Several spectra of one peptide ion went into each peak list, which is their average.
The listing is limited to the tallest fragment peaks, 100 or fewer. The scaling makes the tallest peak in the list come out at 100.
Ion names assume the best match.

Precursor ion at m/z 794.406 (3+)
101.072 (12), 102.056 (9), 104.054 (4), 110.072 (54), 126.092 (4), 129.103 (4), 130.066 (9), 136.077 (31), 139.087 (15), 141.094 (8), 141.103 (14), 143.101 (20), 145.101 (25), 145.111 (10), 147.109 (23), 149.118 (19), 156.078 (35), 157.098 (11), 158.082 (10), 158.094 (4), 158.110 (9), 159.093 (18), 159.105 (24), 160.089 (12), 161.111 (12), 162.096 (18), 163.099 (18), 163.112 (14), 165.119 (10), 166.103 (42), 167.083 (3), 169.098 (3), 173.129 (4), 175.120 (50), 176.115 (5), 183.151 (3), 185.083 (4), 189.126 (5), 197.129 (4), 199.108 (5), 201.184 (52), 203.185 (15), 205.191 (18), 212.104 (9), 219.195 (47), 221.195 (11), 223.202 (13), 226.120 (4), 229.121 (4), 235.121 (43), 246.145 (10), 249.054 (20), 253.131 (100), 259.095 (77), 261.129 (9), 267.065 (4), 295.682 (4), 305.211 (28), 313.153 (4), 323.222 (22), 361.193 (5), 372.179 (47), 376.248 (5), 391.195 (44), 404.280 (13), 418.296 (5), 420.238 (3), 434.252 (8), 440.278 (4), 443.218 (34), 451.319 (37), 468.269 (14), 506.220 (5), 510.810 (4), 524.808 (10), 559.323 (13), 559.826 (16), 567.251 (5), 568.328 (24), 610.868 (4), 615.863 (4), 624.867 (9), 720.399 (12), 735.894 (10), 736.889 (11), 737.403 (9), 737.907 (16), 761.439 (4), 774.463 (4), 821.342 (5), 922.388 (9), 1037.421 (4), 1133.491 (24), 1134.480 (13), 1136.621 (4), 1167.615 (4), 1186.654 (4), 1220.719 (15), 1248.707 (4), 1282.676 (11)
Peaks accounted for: 175.120 (y1) | 391.195 (y3) | 506.220 (y4) | 821.342 (y6) | 922.388 (y7) | 1133.491 (y9) | 567.251 (y9++) | 434.252 (b1) | 295.682 (b2++) | 468.269 (b5++) | 524.808 (b6++) | 568.328 (b7++) | 1248.707 (b8) | 624.867 (b8++) | 158.094 (y1-NH3) | 720.399 (b3-NH3) | 559.323 (b7-H2O++) | 559.826 (b7-NH3++) | 615.863 (b8-H2O++) | 1220.719 (a8) | 102.056 (imm. E) | 159.093 (imm. W) | 305.211 (whole tag) | 1134.480 (y9 13C)
Call: [iTRAQ8plex]-ERFPTLSLPNTEWN[Deamidated]SER [99%]
Modified residues: an iTRAQ 8-plex tag on the N-terminus and deamidation on N14
Bond coverage: 11 of 16
Taxon: Escherichia coli

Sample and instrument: The analysed material came from Escherichia coli. These are HCD spectra.